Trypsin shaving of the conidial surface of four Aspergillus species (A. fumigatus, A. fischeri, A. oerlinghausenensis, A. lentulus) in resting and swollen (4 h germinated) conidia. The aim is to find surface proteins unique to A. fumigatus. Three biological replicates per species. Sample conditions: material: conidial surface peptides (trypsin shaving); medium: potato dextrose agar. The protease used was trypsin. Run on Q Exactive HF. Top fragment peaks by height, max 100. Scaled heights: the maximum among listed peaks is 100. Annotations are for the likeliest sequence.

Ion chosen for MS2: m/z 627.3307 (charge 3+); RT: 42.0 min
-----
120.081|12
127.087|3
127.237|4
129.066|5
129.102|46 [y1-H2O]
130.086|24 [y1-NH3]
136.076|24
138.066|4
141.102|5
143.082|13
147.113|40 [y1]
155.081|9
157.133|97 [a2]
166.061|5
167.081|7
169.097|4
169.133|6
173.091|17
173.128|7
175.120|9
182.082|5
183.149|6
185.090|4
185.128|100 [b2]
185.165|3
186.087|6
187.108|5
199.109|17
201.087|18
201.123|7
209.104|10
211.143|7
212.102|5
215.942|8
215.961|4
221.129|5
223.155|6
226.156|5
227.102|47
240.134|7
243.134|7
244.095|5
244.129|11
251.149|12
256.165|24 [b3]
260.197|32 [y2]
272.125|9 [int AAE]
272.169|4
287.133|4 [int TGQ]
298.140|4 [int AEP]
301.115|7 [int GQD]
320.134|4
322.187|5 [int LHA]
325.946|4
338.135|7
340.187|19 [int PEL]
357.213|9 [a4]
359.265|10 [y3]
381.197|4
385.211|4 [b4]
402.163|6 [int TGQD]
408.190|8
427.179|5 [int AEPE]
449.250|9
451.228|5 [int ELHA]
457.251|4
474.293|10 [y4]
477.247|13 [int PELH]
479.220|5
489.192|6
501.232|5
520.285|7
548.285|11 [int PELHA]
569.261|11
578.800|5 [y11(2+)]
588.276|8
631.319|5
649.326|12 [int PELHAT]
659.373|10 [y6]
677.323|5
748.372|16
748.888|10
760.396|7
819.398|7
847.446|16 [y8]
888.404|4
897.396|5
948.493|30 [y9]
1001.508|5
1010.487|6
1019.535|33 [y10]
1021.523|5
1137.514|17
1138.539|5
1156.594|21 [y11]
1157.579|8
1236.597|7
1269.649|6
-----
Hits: {"LAAEPELHATSTGQDVIK": "high, 99%"}
PTMs: none; Calculated mass: 1878.9687 Da; Observed mass: 1878.970 Da; Residues the ladder does not order: L1-A2, P5-L7, S11-T12, G13-Q14